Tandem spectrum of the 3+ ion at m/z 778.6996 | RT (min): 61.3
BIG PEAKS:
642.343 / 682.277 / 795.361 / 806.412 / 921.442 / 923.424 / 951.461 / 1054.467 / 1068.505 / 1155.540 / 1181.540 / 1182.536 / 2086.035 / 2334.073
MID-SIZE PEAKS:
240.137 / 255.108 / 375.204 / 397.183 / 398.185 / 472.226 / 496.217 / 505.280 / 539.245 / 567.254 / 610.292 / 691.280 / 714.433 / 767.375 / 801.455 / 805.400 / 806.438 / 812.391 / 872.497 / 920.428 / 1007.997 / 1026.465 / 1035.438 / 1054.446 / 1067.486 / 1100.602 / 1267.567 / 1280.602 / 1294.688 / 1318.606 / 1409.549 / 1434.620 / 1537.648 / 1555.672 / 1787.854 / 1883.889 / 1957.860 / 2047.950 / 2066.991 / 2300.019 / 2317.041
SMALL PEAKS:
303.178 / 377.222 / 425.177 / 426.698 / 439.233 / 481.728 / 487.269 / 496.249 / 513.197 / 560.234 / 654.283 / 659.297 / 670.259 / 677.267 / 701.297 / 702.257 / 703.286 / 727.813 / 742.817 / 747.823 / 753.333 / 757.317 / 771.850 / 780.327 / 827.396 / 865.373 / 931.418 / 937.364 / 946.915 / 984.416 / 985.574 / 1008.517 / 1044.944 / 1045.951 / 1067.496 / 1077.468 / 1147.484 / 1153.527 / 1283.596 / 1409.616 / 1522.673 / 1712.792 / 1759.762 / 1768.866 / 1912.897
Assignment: ASEHAADIQMVNFDYHQMVK
Posterior probability: 0.99
Alternative assignments: n/a
Intensity explained: 46% | Backbone bonds with an ion: 15 of 19 | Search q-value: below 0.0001 | Source protein: Synaptojanin-1 (SYNJ1, O43426) | Protein positions: 321-340 | Species: Homo sapiens | Stretches of unproven order: A1-H4, V19-K20
Fragment assignments: y3 = 377.222 | y4 = 505.280 | y5 = 642.343 | y6 = 805.400 | y7 = 920.428 | y8 = 1067.496 | y9 = 1181.540 | y10 = 1280.602 | b4 = 425.177 | b5 = 496.217 | b6 = 567.254 | b7 = 682.277 | b8 = 795.361 | b8²⁺ = 398.185 | b9 = 923.424 | b10 = 1054.467 | b11 = 1153.527 | b12 = 1267.567 | b17 = 1957.860 | b18²⁺ = 1044.944 | y4-H2O = 487.269 | y12-NH3 = 1522.673 | a4 = 397.183 | a7 = 654.283 | a10 = 1026.465 | precursor = 2334.073 | y9 isotope = 1182.536

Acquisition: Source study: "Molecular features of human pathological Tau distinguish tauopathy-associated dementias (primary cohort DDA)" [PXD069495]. The sample material stems from Homo sapiens. The sample: material: cerebral cortex; clinical group: Alzheimer disease; extract: sarkosyl-insoluble fraction. The enzyme used for digestion was trypsin. For these measurements the instrument was timsTOF Pro.